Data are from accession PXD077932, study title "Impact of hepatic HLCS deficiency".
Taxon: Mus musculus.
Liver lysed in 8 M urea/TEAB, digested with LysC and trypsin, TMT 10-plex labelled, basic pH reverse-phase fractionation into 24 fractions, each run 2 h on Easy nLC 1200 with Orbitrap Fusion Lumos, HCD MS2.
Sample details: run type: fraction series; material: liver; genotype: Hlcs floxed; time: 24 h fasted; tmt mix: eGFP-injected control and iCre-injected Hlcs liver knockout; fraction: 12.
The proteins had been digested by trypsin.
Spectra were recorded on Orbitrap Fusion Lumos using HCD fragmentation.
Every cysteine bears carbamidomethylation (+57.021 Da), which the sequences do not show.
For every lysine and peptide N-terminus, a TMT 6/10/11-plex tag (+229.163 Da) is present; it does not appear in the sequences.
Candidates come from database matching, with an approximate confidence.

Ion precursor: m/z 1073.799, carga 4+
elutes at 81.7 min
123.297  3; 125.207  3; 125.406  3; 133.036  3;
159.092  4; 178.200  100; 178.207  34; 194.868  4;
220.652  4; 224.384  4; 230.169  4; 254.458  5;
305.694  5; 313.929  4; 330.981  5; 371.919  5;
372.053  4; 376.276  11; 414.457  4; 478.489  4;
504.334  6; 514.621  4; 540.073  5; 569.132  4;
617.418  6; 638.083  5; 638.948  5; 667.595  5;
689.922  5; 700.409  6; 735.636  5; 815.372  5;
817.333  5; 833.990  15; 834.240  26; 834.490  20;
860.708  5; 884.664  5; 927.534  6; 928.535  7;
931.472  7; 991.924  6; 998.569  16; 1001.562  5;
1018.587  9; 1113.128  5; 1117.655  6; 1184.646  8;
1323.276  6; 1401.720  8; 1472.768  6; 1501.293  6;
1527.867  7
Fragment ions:
m/z 376.28: y1
m/z 504.33: y2
m/z 617.42: y3
m/z 1018.59: y6
m/z 1117.66: y7
m/z 1527.87: y11
m/z 700.41: b4
m/z 927.53: b6
m/z 998.57: b7
m/z 1184.65: b8
m/z 1001.56: y6-NH3
m/z 159.09: W immonium
m/z 230.17: intact tag
m/z 928.54: b6 isotope
What it could be: {"ILEDLNAWSEAQNFANSVACGSASPAELVQCLLQK": 0.90}
Modified residues: only the fixed ones
Formula: C181[13C]8H301N47[15N]2O60S2
Monoisotopic mass: 4291.1659 Da
Intensity explained: 22%
Bonds covered: 10 of 34
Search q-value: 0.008
Residues whose order the peaks leave open: I1-D4, L5-N6, S9-S24, P25-L28, Q30-L32